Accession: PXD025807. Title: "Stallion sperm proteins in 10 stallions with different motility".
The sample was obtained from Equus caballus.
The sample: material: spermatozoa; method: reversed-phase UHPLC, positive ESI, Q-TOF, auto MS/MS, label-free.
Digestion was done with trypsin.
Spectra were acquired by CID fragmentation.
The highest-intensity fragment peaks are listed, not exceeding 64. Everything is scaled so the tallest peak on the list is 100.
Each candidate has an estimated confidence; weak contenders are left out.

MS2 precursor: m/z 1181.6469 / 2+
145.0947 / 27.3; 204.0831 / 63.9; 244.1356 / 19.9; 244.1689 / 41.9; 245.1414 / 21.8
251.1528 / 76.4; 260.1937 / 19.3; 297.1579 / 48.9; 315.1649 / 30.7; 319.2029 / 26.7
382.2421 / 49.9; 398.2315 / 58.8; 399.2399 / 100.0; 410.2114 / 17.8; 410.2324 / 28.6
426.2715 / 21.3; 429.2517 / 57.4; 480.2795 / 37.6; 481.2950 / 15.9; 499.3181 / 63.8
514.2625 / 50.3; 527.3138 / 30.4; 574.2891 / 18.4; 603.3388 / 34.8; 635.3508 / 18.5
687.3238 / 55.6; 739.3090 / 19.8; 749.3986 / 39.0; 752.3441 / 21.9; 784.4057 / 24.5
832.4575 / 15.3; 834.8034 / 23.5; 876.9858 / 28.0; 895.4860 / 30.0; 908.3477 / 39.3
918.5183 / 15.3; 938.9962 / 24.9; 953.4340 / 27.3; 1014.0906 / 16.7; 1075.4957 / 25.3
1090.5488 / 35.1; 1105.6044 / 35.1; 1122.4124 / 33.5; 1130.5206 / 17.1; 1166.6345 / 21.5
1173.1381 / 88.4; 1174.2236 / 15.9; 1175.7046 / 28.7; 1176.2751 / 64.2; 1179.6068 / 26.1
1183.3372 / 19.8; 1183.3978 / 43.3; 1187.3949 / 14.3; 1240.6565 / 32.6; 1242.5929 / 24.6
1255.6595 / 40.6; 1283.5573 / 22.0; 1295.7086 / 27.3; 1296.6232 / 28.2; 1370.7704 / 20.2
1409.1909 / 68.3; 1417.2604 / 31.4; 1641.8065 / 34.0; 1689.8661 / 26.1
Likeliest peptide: LAATAVGGGFFLLQLANHTGYIK [55%]
Measured neutral mass: 2361.279 Da
Peak assignments:
145.0947 / 27.3 none; 204.0831 / 63.9 none; 244.1356 / 19.9 none; 244.1689 / 41.9 none; 245.1414 / 21.8 none
251.1528 / 76.4 none; 260.1937 / 19.3 y2; 297.1579 / 48.9 none; 315.1649 / 30.7 none; 319.2029 / 26.7 none
382.2421 / 49.9 none; 398.2315 / 58.8 none; 399.2399 / 100.0 none; 410.2114 / 17.8 none; 410.2324 / 28.6 b5-H2O
426.2715 / 21.3 none; 429.2517 / 57.4 none; 480.2795 / 37.6 y4; 481.2950 / 15.9 none; 499.3181 / 63.8 a6
514.2625 / 50.3 none; 527.3138 / 30.4 b6; 574.2891 / 18.4 none; 603.3388 / 34.8 none; 635.3508 / 18.5 none
687.3238 / 55.6 none; 739.3090 / 19.8 none; 749.3986 / 39.0 none; 752.3441 / 21.9 none; 784.4057 / 24.5 none
832.4575 / 15.3 none; 834.8034 / 23.5 none; 876.9858 / 28.0 none; 895.4860 / 30.0 none; 908.3477 / 39.3 none
918.5183 / 15.3 none; 938.9962 / 24.9 none; 953.4340 / 27.3 none; 1014.0906 / 16.7 none; 1075.4957 / 25.3 none
1090.5488 / 35.1 none; 1105.6044 / 35.1 b12; 1122.4124 / 33.5 none; 1130.5206 / 17.1 none; 1166.6345 / 21.5 none
1173.1381 / 88.4 prec-NH3^2+; 1174.2236 / 15.9 none; 1175.7046 / 28.7 none; 1176.2751 / 64.2 none; 1179.6068 / 26.1 none
1183.3372 / 19.8 none; 1183.3978 / 43.3 none; 1187.3949 / 14.3 none; 1240.6565 / 32.6 y11-NH3; 1242.5929 / 24.6 none
1255.6595 / 40.6 none; 1283.5573 / 22.0 none; 1295.7086 / 27.3 none; 1296.6232 / 28.2 none; 1370.7704 / 20.2 y12
1409.1909 / 68.3 none; 1417.2604 / 31.4 none; 1641.8065 / 34.0 none; 1689.8661 / 26.1 none